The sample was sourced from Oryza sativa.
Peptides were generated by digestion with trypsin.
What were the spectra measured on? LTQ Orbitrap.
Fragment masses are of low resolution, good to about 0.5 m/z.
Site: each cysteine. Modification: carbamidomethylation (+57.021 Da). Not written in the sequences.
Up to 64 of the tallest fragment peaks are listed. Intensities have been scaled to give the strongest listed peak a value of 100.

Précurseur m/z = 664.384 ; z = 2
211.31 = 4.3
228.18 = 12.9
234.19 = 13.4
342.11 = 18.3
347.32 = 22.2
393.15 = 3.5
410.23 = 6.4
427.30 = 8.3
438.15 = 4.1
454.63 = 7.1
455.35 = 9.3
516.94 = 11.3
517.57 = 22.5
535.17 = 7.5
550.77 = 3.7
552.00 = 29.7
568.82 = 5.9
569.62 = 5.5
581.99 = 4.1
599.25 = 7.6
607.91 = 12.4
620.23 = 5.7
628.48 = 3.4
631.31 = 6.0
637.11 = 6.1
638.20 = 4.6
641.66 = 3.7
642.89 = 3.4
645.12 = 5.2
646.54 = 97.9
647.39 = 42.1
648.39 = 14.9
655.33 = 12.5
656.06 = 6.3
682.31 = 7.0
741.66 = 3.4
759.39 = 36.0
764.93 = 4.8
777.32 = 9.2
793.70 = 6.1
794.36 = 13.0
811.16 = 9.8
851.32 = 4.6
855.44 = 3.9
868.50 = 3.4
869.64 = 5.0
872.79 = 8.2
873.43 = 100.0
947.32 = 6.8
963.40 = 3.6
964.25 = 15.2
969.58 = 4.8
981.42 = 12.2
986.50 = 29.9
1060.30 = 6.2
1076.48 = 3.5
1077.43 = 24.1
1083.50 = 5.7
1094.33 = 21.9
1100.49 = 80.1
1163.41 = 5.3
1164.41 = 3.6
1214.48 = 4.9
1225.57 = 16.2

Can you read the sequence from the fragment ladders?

Neutral precursor mass: 1326.753 Da, from m/z 664.384 at charge 2+.

y ions: C-terminus first, starting mass water plus a proton (19.018):
y2 234.19: +215.17 = a gap consistent with K/Q + S, or N + T
y3 347.32: +113.13 = L/I
y5 517.57: +170.25 = a gap consistent with A + V, or G + L/I
y6 646.54: +128.97 = E
y7 759.39: +112.85 = L/I
y8 873.43: +114.04 = N
y9 986.50: +113.07 = L/I
y10 1100.49: +113.99 = N
y11 1214.48: +113.99 = N
Delta (MH+ - last y): 113.28 = L/I

b series, read from the N-terminus, beginning at a proton (1.007):
b2 228.18: +227.17 = a gap consistent with A + R, or K/Q + V, or L/I + N
b3 342.11: +113.93 = N
b4 455.35: +113.24 = L/I
b6 682.31: +226.96 = a gap consistent with A + R, or K/Q + V, or L/I + N
b7 811.16: +128.85 = E
b8 868.50: +57.34 = G
b9 981.42: +112.92 = L/I
b10 1094.33: +112.91 = L/I
Remainder from the last b ion to MH+ minus water: 215.42 = a gap consistent with K/Q + S, or N + T

That gives LNNLNLEGLL(215.17 Da); these steps do not settle the rest. L stands for leucine or isoleucine, which have the same mass.

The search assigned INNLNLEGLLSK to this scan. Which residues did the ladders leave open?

215.17 Da is SK, whose residues add up to 215.127.
The whole peptide comes to 1326.751 Da, against 1326.753 measured.

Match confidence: almost certain, 99%
Peak annotations: [(234.19, "y2"), (347.32, "y3"), (517.57, "y5"), (646.54, "y6"), (759.39, "y7"), (873.43, "y8"), (986.50, "y9"), (1100.49, "y10"), (550.77, "y10(2+)"), (1214.48, "y11"), (607.91, "y11(2+)"), (228.18, "b2"), (342.11, "b3"), (455.35, "b4"), (682.31, "b6"), (811.16, "b7"), (868.50, "b8"), (981.42, "b9"), (1094.33, "b10"), (855.44, "y8-18"), (969.58, "y9-17"), (1083.50, "y10-17"), (438.15, "b4-17"), (794.36, "b7-17"), (851.32, "b8-17"), (963.40, "b9-18"), (1076.48, "b10-18"), (1077.43, "b10-17"), (427.30, "a4"), (655.33, "precursor-18(2+)"), (647.39, "y6 M+1")]